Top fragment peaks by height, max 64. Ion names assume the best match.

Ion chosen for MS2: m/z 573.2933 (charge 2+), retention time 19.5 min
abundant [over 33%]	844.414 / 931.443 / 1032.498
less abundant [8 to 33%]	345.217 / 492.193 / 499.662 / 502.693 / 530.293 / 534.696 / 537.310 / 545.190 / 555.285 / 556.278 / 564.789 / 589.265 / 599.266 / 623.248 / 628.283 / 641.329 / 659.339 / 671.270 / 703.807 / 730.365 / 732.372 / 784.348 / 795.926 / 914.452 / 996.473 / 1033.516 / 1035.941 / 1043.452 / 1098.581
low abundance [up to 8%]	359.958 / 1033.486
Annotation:
y3 345.217
y5 530.293
p-17^2 564.789
b6-17 599.266
y6-18 641.329
y6 659.339
y7 730.365
b8-17 784.348
y8 844.414
y9 931.443
y10 1032.498
Rank 1: ITSNAEGQPTK (99%)
Mods: none
Molecular formula: C47H80N14O19
Protein match: DUF1573 domain-containing protein (SAMN05444388_101189, A0A1M5FZN7)
Residues: 112-122
Taxon: Flavobacterium johnsoniae
Cleavage: one end was not made by the enzyme

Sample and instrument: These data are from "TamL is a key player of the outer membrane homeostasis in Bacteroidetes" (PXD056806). Sample origin: Flavobacterium johnsoniae. The sample: medium: CYE medium. Digestion protease: trypsin. Instrument for these spectra: timsTOF Pro.